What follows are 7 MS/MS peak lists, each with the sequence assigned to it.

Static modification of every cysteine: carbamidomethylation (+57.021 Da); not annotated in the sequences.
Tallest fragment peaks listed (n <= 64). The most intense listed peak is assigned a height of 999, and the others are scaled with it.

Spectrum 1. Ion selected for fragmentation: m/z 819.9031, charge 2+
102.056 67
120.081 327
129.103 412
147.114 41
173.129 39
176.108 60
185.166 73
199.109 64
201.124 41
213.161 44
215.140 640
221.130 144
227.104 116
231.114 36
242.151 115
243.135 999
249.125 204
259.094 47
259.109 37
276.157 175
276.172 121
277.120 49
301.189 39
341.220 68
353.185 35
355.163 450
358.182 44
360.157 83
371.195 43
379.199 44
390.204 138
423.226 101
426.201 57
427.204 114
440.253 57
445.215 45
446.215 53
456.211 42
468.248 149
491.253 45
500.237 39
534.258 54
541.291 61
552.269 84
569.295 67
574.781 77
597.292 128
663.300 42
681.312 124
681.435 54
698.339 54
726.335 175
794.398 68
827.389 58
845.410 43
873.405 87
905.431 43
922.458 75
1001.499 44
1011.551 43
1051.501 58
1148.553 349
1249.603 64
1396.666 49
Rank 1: IEFTPEQIEEFKE
Probability correct: 0.99
What each peak is:
102.056	imm E
120.081	imm F
199.109	TP internal
215.140	a2
221.130	FT-CO internal
227.104	PE internal
231.114	FT-H2O internal
242.151	QI internal
243.135	b2
249.125	FT internal
259.094	EE internal
259.109	EF-H2O internal
276.157	y2
276.172	FK internal
277.120	EF internal
353.185	EQI-H2O internal
355.163	PEQ internal
371.195	EQI internal
390.204	b3
423.226	y3
456.211	TPEQ internal
468.248	PEQI internal
491.253	b4
500.237	EQIE internal
534.258	y4-H2O
552.269	y4
574.781	y9^2
597.292	PEQIE internal
663.300	y5-H2O
681.312	y5
726.335	PEQIEE internal
794.398	y6
845.410	b7
905.431	y7-NH3
922.458	y7
1051.501	y8
1148.553	y9
1249.603	y10
1396.666	y11

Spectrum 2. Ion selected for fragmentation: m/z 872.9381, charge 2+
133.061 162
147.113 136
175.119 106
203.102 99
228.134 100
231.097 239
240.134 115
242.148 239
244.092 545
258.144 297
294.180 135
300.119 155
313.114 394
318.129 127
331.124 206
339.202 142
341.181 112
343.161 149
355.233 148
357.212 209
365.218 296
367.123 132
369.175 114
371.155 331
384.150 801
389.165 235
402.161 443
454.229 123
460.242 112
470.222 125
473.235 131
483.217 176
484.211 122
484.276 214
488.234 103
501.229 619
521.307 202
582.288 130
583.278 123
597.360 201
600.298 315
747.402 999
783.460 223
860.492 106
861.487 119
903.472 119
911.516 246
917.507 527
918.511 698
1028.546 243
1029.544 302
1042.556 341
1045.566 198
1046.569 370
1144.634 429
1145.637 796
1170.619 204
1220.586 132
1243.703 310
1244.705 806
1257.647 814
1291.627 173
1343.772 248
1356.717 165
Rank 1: DQSAVVVQGLPEGVAFQ[+0.9840]
Probability correct: 0.85
What each peak is:
228.134	GVA internal
240.134	SAV-H2O internal
244.092	b2
258.144	SAV internal
313.114	b3-H2O
331.124	b3
357.212	SAVV internal
384.150	b4-H2O
402.161	b4
454.229	PEGVA internal
473.235	a5
483.217	b5-H2O
501.229	b5
582.288	b6-H2O
600.298	b6

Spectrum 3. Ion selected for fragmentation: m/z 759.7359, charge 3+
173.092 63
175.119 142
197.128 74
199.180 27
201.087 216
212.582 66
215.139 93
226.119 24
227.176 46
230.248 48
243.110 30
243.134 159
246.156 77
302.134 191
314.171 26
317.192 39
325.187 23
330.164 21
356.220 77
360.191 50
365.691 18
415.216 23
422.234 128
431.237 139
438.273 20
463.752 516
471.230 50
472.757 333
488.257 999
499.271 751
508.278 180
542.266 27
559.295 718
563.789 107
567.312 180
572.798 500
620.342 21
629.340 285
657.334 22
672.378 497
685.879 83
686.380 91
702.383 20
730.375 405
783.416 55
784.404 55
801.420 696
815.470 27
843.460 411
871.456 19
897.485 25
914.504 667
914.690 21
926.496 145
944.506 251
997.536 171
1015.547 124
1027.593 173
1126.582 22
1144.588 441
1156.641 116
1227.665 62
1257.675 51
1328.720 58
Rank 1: [+42.0106]-M[+15.9949]AAVLEYLTAEILELAGNAAR
Probability correct: 0.90
What each peak is:
173.092	TA internal
175.119	y1
197.128	LT-H2O internal
199.180	IL-CO internal
201.087	AE internal
215.139	LT internal
227.176	IL internal
243.110	AGN internal
243.134	LE internal
246.156	y2
302.134	TAE internal
314.171	AEI internal
317.192	y3
356.220	EIL internal
415.216	LTAE internal
431.237	y4
471.230	y5-NH3
488.257	y5
542.266	y6-NH3
559.295	y6
672.378	y7
783.416	y8-H2O
801.420	y8
897.485	y9-NH3
914.504	y9
1027.593	y10
1156.641	y11
1227.665	y12
1328.720	y13

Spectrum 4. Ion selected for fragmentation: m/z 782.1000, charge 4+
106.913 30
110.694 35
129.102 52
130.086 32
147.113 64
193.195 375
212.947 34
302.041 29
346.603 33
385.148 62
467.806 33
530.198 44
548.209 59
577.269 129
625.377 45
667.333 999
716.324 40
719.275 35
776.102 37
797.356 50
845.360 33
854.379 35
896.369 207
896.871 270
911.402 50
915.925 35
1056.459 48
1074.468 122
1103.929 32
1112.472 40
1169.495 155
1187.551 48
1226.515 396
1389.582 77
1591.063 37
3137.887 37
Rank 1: [+42.0106]-GRGGSGGSYGRGSRGGSGGSYGGGGSGGGYGGGSGSR
Probability correct: 0.90
What each peak is:
577.269	y7
716.324	b16-NH3^2
797.356	y9
854.379	y10
896.369	y23^2
896.871	y23^2 iso1
911.402	y11
1074.468	b12-NH3
1112.472	y14
1169.495	y15
1226.515	y16
1389.582	y17

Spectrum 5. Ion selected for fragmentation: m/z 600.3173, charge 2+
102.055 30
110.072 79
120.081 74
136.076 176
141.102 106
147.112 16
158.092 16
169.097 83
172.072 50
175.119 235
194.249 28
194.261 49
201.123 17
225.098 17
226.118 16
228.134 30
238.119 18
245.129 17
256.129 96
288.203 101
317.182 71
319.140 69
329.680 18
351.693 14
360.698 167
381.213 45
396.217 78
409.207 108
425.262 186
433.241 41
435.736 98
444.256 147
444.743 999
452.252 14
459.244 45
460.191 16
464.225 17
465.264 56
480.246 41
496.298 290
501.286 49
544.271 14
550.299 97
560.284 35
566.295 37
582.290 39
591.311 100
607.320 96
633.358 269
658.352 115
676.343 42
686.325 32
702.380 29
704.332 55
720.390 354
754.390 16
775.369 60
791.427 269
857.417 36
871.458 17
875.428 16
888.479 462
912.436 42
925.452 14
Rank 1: [-17.0265]-QSLPASHAHLR
Probability correct: 0.99
What each peak is:
110.072	imm H
141.102	PA-CO internal
158.092	y1-NH3
169.097	PA internal
175.119	y1
201.123	SL internal
225.098	SH internal
238.119	PAS-H2O internal
256.129	PAS internal
288.203	y2
317.182	y5^2
351.693	y6-H2O^2
360.698	y6^2
381.213	a4
396.217	y7^2
409.207	b4
425.262	y3
435.736	y8-H2O^2
444.743	y8^2
452.252	a5
459.244	HAHL internal
464.225	PASHA internal
480.246	b5
496.298	y4
501.286	y9^2
591.311	prec-H2O^2
633.358	y5
676.343	a7
686.325	b7-H2O
702.380	y6-H2O
704.332	b7
720.390	y6
775.369	b8
791.427	y7
871.458	y8-NH3
888.479	y8
912.436	b9

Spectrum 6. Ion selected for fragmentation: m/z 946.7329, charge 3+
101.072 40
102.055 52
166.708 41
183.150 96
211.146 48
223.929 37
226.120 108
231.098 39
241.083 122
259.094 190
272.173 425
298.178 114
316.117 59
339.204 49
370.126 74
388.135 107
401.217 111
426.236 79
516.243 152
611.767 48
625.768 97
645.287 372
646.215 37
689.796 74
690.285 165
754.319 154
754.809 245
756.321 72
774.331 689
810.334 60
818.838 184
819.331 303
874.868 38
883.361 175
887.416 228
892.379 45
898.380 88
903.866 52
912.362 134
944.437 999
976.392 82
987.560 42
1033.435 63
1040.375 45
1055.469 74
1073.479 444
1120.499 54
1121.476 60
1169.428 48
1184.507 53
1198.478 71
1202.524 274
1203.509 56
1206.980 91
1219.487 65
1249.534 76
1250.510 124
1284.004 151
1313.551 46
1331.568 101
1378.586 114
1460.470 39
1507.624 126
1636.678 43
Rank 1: GAPLSPDHSEEEEEEEEGLEEDEPR
Probability correct: 0.99
What each peak is:
101.072	a2
102.055	imm E
183.150	PL-CO internal
211.146	PL internal
226.120	b3
231.098	EE-CO internal
241.083	EE-H2O internal
259.094	EE internal
272.173	y2
298.178	PLS internal
316.117	EEG internal
339.204	b4
370.126	EEE-H2O internal
388.135	EEE internal
401.217	y3
426.236	b5
516.243	y4
645.287	y5
689.796	b13^2
754.319	b14^2
756.321	y6-H2O
774.331	y6
818.838	b15^2
883.361	b16^2
887.416	y7
944.437	y8
976.392	b18^2
1055.469	y9-H2O
1073.479	y9
1120.499	b11
1184.507	y10-H2O
1198.478	y20-NH3^2
1202.524	y10
1206.980	y20^2
1219.487	b22^2
1249.534	b12
1284.004	b23^2
1313.551	y11-H2O
1331.568	y11
1378.586	b13
1507.624	b14
1636.678	b15

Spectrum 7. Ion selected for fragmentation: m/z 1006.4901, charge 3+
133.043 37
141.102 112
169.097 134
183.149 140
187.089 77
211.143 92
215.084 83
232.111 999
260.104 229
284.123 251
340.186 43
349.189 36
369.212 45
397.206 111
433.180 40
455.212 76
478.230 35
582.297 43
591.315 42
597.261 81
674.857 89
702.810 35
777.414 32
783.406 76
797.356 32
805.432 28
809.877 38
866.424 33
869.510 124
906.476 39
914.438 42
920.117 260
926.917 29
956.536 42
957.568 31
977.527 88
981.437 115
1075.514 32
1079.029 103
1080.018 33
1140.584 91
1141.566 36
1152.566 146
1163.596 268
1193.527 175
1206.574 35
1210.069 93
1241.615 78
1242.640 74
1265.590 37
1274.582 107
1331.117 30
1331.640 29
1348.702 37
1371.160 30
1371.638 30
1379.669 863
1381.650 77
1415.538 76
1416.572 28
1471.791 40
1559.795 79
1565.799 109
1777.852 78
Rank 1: CVPLEDFGGQHPDPNLTYATTLLEAMK
Probability correct: 0.90
What each peak is:
133.043	a1
183.149	PL-CO internal
211.143	PL internal
232.111	a2
260.104	b2
340.186	PLE internal
349.189	y3
455.212	PLED internal
478.230	y4
591.315	y5
783.406	y14^2
805.432	y7
906.476	y8
920.117	y25^3
977.527	y9
1079.029	y20^2
1140.584	y10
1152.566	y21^2
1210.069	y22^2
1241.615	y11
1265.590	y23-H2O^2
1274.582	y23^2
1331.117	y24^2
1371.160	y25-NH3^2
1379.669	y25^2
1565.799	y14

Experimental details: This sample is of Homo sapiens origin. Fragmentation: HCD.